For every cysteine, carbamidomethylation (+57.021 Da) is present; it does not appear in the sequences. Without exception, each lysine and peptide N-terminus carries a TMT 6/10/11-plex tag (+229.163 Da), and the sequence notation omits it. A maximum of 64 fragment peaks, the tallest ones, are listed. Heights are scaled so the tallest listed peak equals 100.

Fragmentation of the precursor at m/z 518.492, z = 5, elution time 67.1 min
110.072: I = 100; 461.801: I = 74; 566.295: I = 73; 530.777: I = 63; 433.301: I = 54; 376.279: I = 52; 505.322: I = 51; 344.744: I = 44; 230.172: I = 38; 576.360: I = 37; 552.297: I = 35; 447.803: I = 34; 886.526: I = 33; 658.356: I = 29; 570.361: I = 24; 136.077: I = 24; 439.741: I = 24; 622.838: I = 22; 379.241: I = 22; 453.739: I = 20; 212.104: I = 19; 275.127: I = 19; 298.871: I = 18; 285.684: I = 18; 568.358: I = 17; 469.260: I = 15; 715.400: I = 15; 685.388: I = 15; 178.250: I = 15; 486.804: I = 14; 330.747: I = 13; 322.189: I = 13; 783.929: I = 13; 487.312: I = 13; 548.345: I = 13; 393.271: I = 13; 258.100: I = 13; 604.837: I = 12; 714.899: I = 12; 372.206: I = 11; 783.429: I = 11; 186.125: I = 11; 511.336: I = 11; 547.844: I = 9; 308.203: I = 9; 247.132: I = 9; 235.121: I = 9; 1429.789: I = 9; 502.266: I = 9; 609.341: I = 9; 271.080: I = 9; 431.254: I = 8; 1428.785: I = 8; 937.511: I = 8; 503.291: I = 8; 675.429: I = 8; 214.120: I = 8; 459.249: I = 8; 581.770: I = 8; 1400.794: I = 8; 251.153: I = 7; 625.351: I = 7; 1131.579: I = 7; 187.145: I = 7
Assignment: RDQNYPGAIAIHHPNVAEK (99%)
Modified residues: only the fixed ones; Theoretical neutral mass: 2587.4025 Da; Explained intensity: 58%; Backbone bonds with an ion: 15 of 18; Protein: Protease 1 (P15636); Location: 342-360; Taxon: Achromobacter lyticus; Measured neutral mass: 2587.424 Da
Peak labels: y1 +K at 376.279 | y2 +E at 505.322 | y3 +A at 576.360 | y4 +V at 675.429 | y6 +PN at 886.526 | b2++ +RD at 251.153 | b4++ +QN at 372.206 | b5++ +Y at 453.739 | b6++ +P at 502.266 | b7++ +G at 530.777 | b8 +A at 1131.579 | b8++ at 566.295 | b9++ +I at 622.838 | b10++ +A at 658.356 | b11 +I at 1428.785 | b11++ at 714.899 | b12++ +H at 783.429 | y2-H2O at 487.312 | y7-H2O++ at 503.291 | a11 at 1400.794 | internal NV-CO at 186.125 | internal PN at 212.104 | internal NV at 214.120 | internal HP at 235.121 | internal HH-CO at 247.132 | internal HH at 275.127 | internal AIH at 322.189 | internal AIHH at 459.249 | Imm-H at 110.072 | Imm-Y at 136.077 | whole tag at 230.172 | b11++ isotope at 715.400 | b12++ isotope at 783.929 | b11 isotope at 1429.789

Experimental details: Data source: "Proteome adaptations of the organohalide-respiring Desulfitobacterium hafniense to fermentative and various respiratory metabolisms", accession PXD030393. The biological source of the sample is Desulfitobacterium hafniense DCB-2. Sample details: strain: DCB-2; material: cells; extract: OFF-Gel peptide fraction; fraction: 10. Protease: trypsin. Instrument used: Orbitrap Fusion Lumos. Fragmentation used: HCD.